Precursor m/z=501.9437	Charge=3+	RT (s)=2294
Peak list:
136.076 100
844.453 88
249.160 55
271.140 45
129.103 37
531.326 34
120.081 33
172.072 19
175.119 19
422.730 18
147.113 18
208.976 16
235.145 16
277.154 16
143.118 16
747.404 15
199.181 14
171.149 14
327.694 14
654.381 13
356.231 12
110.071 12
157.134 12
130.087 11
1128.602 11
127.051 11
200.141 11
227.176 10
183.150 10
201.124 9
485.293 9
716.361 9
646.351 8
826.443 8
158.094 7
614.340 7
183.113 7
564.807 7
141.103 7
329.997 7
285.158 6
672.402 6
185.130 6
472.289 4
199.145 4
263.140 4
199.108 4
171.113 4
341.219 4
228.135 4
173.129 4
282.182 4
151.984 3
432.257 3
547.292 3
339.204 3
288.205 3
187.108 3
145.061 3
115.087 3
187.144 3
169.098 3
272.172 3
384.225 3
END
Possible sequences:
1) IYVGNLPTDVREK, 99%
PTMs: none | Chemical formula: C67H110N18O21 | Monoisotopic mass: 1502.8093 Da | Precursor error: -0.0 ppm | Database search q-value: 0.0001 | Taxon: Homo sapiens | Precursor neutral mass: 1502.809 Da | Residues whose order the peaks leave open: I1-Y2, G4-N5, R11-E12
Ions assigned:
136.076  imm Y
844.453  y7
249.160  a2
271.140  int VGN
129.103  y1-H2O
531.326  y4
172.072  int GN
422.730  y7^2+
147.113  y1
235.145  int YV-CO
277.154  b2
747.404  y6
130.087  y1-NH3
1128.602  y10
200.141  int NL-CO
646.351  y5
826.443  y7-H2O
614.340  y11^2+
564.807  y10^2+
285.158  int GNL
263.140  int YV
199.108  int PT
171.113  int PT-CO
228.135  int NL
432.257  y3
547.292  b5
384.225  int VGNL

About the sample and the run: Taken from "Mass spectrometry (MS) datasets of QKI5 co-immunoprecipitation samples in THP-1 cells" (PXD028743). The origin of the sample is Homo sapiens. Sample conditions: strain: THP-1; material: nuclear lysate; treatment: anti-QKI5 immunoprecipitation. Protein cleavage by trypsin. Mass spectrometer: Q Exactive. Fragmentation method: HCD.